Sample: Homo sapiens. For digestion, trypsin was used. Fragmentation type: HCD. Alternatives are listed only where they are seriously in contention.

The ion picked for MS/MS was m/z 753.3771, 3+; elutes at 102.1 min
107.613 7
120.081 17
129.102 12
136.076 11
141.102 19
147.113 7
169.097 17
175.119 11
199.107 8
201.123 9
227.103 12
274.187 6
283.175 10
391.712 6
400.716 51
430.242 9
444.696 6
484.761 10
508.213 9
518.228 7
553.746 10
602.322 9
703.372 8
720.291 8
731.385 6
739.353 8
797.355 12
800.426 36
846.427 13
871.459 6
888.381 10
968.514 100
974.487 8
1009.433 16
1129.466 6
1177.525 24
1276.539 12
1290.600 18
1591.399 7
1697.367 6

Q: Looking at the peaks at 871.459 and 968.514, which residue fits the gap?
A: They sit 97.055 apart, and that matches proline (P) (residue mass 97.053).

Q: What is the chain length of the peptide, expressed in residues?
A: 23 residues in total.

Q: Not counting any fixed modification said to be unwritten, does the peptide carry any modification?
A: No.

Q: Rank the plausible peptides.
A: AAFPASHDPDPAIPAPTATPSAR - near certain

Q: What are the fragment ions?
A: [(175.119, "y(1)"), (430.242, "y(4)"), (602.322, "y(6)"), (703.372, "y(7)"), (800.426, "y(8)"), (400.716, "y(8) 2+"), (871.459, "y(9)"), (968.514, "y(10)"), (484.761, "y(10) 2+"), (731.385, "y(15) 2+"), (797.355, "b(8)"), (1009.433, "b(10)"), (553.746, "b(11) 2+"), (1177.525, "b(12)"), (1290.600, "b(13)"), (391.712, "y(8)-H2O 2+"), (141.102, "PA-CO internal"), (169.097, "PA internal"), (199.107, "PT internal"), (508.213, "PASHD internal"), (120.081, "immonium F")]